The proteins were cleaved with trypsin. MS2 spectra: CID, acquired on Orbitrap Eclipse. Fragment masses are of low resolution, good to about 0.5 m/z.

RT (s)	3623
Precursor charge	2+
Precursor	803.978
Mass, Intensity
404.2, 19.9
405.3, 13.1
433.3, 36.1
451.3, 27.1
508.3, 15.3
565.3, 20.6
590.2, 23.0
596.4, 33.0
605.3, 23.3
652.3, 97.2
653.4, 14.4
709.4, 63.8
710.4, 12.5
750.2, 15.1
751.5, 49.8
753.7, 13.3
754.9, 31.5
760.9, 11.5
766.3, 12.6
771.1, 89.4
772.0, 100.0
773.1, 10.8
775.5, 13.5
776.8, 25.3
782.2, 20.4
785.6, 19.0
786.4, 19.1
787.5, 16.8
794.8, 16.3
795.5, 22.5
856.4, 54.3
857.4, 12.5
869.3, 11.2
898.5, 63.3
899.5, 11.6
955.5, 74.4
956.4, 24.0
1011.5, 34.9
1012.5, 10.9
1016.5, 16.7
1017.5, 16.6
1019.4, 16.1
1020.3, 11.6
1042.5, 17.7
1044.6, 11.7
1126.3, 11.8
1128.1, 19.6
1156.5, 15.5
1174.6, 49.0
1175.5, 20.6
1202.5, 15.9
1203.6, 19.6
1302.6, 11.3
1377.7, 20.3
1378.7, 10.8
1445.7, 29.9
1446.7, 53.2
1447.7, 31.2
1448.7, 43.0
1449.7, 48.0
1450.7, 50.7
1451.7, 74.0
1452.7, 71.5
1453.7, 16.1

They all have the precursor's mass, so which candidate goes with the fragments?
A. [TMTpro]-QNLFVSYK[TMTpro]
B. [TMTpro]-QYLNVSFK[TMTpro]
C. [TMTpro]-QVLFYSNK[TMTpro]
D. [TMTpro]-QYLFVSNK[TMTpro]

Answer: D
Series b and y, matched ions: 4 for A, 8 for B, 8 for C and 14 for D.

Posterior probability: 0.99
Matched peaks: {"433.3": "b1", "451.3": "y1", "565.3": "y2", "596.4": "b2", "652.3": "y3", "653.4": "y3 M+1", "709.4": "b3", "710.4": "b3 M+1", "751.5": "y4", "794.8": "precursor-H2O²⁺", "856.4": "b4", "857.4": "b4 M+1", "898.5": "y5", "899.5": "y5 M+1", "955.5": "b5", "956.4": "b5 M+1", "1011.5": "y6", "1012.5": "y6 M+1", "1042.5": "b6", "1156.5": "b7", "1174.6": "y7", "1175.5": "y7 M+1"}